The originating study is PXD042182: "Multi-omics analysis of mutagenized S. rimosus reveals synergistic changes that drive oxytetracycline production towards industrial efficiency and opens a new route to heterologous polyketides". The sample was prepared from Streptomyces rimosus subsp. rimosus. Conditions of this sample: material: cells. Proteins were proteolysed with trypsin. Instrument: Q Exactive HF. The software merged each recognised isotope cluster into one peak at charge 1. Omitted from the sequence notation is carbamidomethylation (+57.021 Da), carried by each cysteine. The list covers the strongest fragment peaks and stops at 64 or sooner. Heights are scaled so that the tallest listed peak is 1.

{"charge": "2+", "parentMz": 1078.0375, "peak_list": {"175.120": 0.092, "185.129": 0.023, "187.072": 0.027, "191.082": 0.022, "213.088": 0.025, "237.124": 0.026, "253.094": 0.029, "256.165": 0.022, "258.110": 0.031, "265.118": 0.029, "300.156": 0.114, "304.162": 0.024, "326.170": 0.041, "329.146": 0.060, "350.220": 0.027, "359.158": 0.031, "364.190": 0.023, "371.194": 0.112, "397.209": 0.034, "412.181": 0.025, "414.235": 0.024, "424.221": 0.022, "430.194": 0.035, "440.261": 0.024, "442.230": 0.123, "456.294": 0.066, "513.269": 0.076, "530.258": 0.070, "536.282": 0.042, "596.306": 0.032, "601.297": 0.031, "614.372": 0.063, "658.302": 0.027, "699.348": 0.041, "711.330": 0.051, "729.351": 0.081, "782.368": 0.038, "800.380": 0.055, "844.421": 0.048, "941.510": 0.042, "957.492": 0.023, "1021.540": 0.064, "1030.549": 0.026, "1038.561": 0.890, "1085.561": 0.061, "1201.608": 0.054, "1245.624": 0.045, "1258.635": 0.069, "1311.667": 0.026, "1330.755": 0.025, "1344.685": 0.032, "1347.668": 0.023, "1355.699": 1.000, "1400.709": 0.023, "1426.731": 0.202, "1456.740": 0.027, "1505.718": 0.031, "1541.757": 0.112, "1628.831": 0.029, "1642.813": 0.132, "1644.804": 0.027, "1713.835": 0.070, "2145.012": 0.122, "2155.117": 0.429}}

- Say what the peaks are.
  - y1, 175.120
- y4, 456.294
- y9, 941.510
- y10, 1038.561
- y12, 1258.635
- y13, 1355.699
- y14, 1426.731
- y15, 1541.757
- y16, 1642.813
- y17, 1713.835
- b2, 187.072
- b3, 300.156
- b4, 371.194
- b5, 442.230
- b6, 513.269
- b8, 729.351
- b9, 800.380
- y10-17, 1021.540
- b5-18, 424.221
- b7-18, 596.306
- b8-18, 711.330
- b9-18, 782.368
- a5, 414.235
- internal-AL, 185.129
- internal-ALA, 256.165
- internal-AATD, 359.158

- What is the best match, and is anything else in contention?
  DALAAATDAPGYPPTEGTPALR
Match confidence: 99%

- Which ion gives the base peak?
  The ion at m/z 1355.699 is y13, corresponding to the last 13 residues (PGYPPTEGTPALR), charge 1+.

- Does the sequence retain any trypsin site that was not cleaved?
  The peptide contains none.

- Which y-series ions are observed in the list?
  y1, y4, y9, y10, y12, y13, y14, y15, y16 and y17.

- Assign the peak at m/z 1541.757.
  At m/z 1541.757 the ion is y15, which denotes the last 15 residues (DAPGYPPTEGTPALR), charge 1+.